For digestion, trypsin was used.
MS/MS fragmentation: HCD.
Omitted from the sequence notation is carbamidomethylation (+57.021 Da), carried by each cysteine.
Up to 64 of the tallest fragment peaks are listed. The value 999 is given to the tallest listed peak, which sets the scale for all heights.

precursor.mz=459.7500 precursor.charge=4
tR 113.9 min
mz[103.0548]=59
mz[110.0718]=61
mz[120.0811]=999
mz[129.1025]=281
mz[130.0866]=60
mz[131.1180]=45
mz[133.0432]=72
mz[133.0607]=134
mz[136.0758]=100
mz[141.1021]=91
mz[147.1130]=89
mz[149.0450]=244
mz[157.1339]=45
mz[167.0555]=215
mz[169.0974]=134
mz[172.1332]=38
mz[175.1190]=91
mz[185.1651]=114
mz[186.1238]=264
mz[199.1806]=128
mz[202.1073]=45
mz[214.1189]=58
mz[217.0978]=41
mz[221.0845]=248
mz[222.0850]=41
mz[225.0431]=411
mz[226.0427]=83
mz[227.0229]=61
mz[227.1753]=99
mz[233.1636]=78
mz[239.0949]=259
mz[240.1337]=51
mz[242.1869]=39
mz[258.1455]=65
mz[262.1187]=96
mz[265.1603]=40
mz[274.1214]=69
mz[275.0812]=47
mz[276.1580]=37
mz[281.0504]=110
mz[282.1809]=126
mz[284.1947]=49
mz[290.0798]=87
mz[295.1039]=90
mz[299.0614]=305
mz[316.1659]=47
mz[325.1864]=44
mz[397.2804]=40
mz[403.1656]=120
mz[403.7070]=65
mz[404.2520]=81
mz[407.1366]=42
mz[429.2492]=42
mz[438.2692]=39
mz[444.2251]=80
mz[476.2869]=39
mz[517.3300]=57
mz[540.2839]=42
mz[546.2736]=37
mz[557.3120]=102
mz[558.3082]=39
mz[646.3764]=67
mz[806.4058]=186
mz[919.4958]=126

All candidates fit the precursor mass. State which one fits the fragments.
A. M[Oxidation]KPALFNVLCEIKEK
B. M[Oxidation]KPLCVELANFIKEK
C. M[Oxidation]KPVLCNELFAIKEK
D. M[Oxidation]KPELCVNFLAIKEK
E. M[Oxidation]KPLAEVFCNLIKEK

A, namely M[Oxidation]KPALFNVLCEIKEK.

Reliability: 99%
Ions assigned:
  120.0811 immonium F
  129.1025 y1-H2O
  130.0866 y1-NH3
  133.0432 immonium C(cam)
  147.1130 y1
  258.1455 y2-H2O
  276.1580 y2
  282.1809 int. PAL
  403.1656 int. LCE
  403.7070 y6^2
  404.2520 y3
  429.2492 int. PALF
  444.2251 b4
  517.3300 y4
  540.2839 b5-NH3
  557.3120 b5
  646.3764 y5
  806.4058 y6
  919.4958 y7